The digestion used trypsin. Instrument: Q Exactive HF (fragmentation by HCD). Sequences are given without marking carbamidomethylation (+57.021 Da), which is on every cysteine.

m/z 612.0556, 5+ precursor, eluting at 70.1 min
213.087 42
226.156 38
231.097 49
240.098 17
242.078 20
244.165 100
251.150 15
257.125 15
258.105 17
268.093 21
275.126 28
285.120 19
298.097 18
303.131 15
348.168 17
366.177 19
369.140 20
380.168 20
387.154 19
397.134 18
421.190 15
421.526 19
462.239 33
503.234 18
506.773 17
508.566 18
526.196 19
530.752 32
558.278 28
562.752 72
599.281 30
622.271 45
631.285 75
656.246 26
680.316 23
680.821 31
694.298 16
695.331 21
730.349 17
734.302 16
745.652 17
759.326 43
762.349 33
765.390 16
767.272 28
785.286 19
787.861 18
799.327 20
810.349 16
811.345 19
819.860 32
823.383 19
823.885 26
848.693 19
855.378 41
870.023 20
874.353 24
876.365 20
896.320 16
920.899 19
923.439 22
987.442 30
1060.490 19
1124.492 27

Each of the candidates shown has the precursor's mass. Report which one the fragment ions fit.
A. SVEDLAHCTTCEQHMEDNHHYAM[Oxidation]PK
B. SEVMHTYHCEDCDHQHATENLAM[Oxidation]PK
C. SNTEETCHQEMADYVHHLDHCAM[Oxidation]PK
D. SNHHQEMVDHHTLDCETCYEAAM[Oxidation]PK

Selected: C, SNTEETCHQEMADYVHHLDHCAM[Oxidation]PK.

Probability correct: 0.99
Peaks accounted for: 244.165 = y2 +PK; 462.239 = y4 +AM[Oxidation]; 622.271 = y5 +C; 759.326 = y6 +H; 380.168 = y6²⁺; 874.353 = y7 +D; 987.442 = y8 +L; 1124.492 = y9 +H; 562.752 = y9²⁺; 631.285 = y10²⁺ +H; 421.190 = y10³⁺; 680.821 = y11²⁺ +V; 762.349 = y12²⁺ +Y; 508.566 = y12³⁺; 819.860 = y13²⁺ +D; 855.378 = y14²⁺ +A; 920.899 = y15²⁺ +M; 745.652 = y18³⁺ +HQE; 303.131 = b3 +SNT; 767.272 = b13²⁺; 226.156 = y2-H2O; 695.331 = y6-CH4SO; 348.168 = y6-CH4SO²⁺; 923.439 = y8-CH4SO; 530.752 = y9-CH4SO²⁺; 599.281 = y10-CH4SO²⁺; 730.349 = y12-CH4SO²⁺; 787.861 = y13-CH4SO²⁺; 811.345 = y13-NH3²⁺; 823.383 = y14-CH4SO²⁺; 285.120 = b3-H2O; 213.087 = internal-TE-H2O; 231.097 = internal-TE; 251.150 = internal-HL; 275.126 = internal-HH; 298.097 = internal-CH; 366.177 = internal-HLD; 503.234 = internal-HHLD; 421.526 = y10³⁺ isotope; 823.885 = y14-CH4SO²⁺ isotope